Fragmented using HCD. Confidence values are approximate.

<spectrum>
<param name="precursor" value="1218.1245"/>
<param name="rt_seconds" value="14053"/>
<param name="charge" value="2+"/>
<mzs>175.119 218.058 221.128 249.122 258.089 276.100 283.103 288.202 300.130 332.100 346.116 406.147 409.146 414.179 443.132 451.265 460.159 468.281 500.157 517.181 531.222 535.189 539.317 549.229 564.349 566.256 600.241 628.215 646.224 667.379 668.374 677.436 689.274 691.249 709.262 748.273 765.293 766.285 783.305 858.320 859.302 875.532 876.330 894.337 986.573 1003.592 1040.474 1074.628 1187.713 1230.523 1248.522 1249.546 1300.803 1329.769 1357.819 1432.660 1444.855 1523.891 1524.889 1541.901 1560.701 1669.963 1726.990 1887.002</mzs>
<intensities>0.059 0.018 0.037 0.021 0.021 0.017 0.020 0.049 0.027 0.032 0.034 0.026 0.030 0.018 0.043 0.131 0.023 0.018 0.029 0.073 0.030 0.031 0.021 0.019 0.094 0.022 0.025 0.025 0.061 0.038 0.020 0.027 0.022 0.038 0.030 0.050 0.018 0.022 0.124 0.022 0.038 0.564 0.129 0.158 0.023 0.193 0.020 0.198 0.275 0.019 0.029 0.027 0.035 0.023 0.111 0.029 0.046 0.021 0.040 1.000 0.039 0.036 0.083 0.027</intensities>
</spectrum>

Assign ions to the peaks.
175.12 [y1], 218.06 [int(GC[Carbamidomethyl])], 221.13 [a2], 249.12 [b2], 288.20 [y2], 332.10 [int(GGGC[Carbamidomethyl])], 346.12 [int(C[Carbamidomethyl]GQ)], 451.27 [y3], 468.28 [int(PSGIL)], 531.22 [b6-H2O], 539.32 [int(PSGILA)], 549.23 [b6], 564.35 [y4], 677.44 [y5], 691.25 [b7-H2O], 709.26 [b7], 748.27 [b8-H2O], 766.29 [b8], 875.53 [y7], 876.33 [b9-H2O], 894.34 [b9], 986.57 [y8-NH3], 1003.59 [y8], 1074.63 [y9], 1187.71 [y10], 1230.52 [b13-H2O], 1248.52 [b13], 1300.80 [y11], 1357.82 [y12], 1432.66 [b15], 1444.86 [y13], 1523.89 [y14-H2O], 1524.89 [y14-NH3], 1541.90 [y14], 1560.70 [b16], 1669.96 [y15], 1726.99 [y16], 1887.00 [y17]

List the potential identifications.
TFEGGGC[Carbamidomethyl]GQPSGILAQPTLLYLR (firm)

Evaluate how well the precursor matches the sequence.
Using the theoretical m/z of 1218.1230, one obtains an error of +1.2 ppm.

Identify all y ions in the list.
y1, y2, y3, y4, y5, y7, y8, y9, y10, y11, y12, y13, y14, y15, y16 and y17.

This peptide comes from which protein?
DNA-dependent protein kinase catalytic subunit (PRKDC, P78527), residues 1223 to 1245.

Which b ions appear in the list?
b2, b6, b7, b8, b9, b13, b15 and b16.